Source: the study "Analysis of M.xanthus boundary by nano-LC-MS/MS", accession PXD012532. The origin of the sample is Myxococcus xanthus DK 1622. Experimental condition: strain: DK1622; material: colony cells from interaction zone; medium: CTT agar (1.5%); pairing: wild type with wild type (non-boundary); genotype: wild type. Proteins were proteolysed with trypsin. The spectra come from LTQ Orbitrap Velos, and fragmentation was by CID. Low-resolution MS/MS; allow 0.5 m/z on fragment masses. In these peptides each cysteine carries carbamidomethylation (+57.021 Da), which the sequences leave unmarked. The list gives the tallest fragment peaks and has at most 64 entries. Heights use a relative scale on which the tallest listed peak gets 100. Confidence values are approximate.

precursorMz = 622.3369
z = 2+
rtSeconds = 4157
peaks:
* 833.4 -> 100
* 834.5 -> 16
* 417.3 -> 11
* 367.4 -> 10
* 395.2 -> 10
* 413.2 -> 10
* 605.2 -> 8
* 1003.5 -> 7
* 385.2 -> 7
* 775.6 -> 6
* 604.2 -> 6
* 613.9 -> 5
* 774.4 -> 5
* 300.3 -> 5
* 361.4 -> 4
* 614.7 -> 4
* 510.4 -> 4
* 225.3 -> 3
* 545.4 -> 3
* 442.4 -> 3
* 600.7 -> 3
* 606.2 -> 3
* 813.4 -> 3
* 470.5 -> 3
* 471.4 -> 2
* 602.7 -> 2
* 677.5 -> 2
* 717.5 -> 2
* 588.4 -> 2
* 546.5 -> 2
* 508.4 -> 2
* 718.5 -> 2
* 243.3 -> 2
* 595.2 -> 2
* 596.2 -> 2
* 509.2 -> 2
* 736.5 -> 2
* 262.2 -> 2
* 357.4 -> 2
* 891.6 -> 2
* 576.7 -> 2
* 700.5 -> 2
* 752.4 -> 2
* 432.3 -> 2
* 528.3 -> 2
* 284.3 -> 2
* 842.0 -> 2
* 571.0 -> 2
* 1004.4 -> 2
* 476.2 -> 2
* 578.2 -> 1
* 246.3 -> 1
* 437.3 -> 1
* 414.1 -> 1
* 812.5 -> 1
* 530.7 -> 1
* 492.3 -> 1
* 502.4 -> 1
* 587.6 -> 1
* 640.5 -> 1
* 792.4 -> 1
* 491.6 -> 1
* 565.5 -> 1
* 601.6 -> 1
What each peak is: 361.4 = y3, 545.4 = y5, 717.5 = y7, 774.4 = y8, 470.5 = b5, 442.4 = a5
Top hit: AVDALGTALADAR - high, 90%
Modifications: none
Explained intensity: 7%
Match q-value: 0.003
Species: Myxococcus xanthus
Measured neutral mass: 1242.659 Da